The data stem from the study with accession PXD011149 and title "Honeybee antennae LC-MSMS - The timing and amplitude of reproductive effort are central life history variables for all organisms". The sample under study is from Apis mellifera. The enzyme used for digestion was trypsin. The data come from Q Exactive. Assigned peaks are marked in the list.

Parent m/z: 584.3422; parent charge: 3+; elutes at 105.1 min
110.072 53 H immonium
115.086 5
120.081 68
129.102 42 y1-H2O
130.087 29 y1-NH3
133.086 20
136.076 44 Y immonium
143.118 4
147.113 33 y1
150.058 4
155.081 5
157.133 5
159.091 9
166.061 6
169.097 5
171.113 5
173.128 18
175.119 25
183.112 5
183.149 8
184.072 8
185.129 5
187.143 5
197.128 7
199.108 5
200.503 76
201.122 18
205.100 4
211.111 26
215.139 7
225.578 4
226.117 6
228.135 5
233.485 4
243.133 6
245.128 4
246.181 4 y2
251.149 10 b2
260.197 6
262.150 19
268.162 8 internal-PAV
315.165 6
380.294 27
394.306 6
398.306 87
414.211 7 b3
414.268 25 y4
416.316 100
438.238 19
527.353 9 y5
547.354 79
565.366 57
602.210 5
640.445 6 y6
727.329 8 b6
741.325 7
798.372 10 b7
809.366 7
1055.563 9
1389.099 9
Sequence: IHYSPEALSLLLPAVK [secure, 99%]
Monoisotopic mass: 1750.0029 Da
Mass error: +1.1 ppm
Source protein: Aminopeptidase (410769, A0A7M7R8B2)
Location: 546-561